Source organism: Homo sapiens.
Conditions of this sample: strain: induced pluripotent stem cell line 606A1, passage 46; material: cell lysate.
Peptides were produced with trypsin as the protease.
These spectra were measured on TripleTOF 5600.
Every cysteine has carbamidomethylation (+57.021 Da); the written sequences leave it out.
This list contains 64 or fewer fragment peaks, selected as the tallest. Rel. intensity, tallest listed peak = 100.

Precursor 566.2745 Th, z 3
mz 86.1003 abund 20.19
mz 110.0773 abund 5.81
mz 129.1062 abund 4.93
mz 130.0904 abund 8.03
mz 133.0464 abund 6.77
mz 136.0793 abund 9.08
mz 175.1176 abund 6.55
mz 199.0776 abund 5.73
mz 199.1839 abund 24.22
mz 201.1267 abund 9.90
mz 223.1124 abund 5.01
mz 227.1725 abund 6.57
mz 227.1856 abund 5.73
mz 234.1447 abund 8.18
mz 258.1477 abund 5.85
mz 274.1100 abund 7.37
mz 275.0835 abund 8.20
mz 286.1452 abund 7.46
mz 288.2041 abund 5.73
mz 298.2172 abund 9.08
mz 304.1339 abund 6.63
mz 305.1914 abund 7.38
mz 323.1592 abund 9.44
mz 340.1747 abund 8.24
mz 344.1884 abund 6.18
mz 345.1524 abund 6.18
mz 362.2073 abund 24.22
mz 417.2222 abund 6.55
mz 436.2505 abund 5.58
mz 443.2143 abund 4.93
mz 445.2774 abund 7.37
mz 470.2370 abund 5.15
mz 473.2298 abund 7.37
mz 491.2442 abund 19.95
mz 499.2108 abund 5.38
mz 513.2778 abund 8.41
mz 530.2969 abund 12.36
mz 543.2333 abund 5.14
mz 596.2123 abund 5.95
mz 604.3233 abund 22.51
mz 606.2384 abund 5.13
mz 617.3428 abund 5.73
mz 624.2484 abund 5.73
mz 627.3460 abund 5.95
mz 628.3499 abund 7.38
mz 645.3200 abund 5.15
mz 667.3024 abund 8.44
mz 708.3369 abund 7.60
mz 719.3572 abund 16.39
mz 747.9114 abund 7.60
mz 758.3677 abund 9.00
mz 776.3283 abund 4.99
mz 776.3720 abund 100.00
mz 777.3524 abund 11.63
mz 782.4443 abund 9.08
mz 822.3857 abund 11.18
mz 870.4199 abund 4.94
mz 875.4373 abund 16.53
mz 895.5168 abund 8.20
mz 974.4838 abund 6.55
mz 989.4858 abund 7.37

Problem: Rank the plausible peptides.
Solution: LIASYCNVGDIEGASK
Match probability: 99%
Runners-up: none in contention

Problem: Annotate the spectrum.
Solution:
776.3720 → y8
199.1839 → a2
362.2073 → y4
604.3233 → y6
491.2442 → y5
875.4373 → y9
719.3572 → y7
530.2969 → b5-H2O
822.3857 → b7
298.2172 → b3
758.3677 → y8-H2O
234.1447 → y2
708.3369 → b6
473.2298 → y5-H2O
989.4858 → y10
227.1725 → b2
344.1884 → y4-H2O